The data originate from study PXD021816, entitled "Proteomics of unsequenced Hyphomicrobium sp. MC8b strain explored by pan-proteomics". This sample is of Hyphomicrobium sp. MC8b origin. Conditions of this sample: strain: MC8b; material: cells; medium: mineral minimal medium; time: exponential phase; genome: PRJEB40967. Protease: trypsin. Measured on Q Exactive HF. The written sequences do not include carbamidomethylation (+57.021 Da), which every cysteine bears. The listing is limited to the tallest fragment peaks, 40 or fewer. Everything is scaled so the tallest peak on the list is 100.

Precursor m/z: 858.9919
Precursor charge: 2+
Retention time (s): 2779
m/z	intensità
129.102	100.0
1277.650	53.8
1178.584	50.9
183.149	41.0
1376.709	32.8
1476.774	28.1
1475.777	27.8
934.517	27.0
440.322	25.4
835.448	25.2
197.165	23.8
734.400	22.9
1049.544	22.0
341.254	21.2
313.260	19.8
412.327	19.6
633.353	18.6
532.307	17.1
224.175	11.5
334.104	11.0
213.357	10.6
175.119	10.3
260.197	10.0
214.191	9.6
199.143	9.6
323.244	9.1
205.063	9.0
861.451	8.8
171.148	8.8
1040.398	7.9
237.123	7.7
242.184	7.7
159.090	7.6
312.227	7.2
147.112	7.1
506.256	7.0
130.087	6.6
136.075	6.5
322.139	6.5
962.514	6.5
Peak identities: 147.11 -> y1, 260.20 -> y2, 532.31 -> y6, 633.35 -> y7, 734.40 -> y8, 835.45 -> y9, 934.52 -> y10, 1049.54 -> y11, 1178.58 -> y12, 1277.65 -> y13, 1376.71 -> y14, 341.25 -> b3, 440.32 -> b4, 129.10 -> y1-18, 130.09 -> y1-17, 242.18 -> y2-18, 323.24 -> b3-18, 313.26 -> a3, 412.33 -> a4, 171.15 -> internal-VV-28, 199.14 -> internal-VV, 312.23 -> internal-VIV
Top candidate: KVIVVEDVTTTGGSALK
ID confidence: high
PTMs: none | Molecular formula: C75H133N19O26 | Theoretical neutral mass: 1715.9669 Da | Matched intensity: 68% | Neutral mass: 1715.969 Da | Order not fixed by the main ion series: K1-I3, G12-A15